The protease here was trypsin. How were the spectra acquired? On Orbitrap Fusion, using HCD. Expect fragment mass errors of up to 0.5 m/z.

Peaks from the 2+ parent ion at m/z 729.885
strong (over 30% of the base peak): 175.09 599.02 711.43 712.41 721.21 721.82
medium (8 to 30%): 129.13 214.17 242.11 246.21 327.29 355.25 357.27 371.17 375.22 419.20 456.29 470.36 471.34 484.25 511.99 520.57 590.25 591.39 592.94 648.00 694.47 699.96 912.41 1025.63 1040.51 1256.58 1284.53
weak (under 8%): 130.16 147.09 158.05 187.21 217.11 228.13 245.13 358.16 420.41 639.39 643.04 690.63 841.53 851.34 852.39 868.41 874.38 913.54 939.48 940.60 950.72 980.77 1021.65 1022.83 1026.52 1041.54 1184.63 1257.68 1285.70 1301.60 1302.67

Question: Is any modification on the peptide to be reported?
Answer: No reportable modification.

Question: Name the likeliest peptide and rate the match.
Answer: FDRQALHATMLR
Probability: 0.99
Other contenders: nothing close

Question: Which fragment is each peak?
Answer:
| m/z | ion |
|---|---|
| 175.09 | y1 |
| 841.53 | y7 |
| 912.41 | y8 |
| 599.02 | y10^2 |
| 868.41 | b7 |
| 939.48 | b8 |
| 470.36 | b8^2 |
| 1284.53 | b11 |
| 158.05 | y1-NH3 |
| 711.43 | y6-NH3 |
| 245.13 | b2-H2O |
| 851.34 | b7-NH3 |
| 590.25 | a5 |
| 1256.58 | a11 |
| 419.20 | b3 or y3 |
| 511.99 | y9-H2O^2 or b9-H2O^2 |
| 1040.51 | y9 or b9 |
| 721.21 | p-H2O^2 |
| 721.82 | p-NH3^2 |
| 913.54 | y8+i |
| 1285.70 | b11+i |

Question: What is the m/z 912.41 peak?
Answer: Ion y8 is the peak at m/z 912.41: the last 8 residues (ALHATMLR), charge 1+.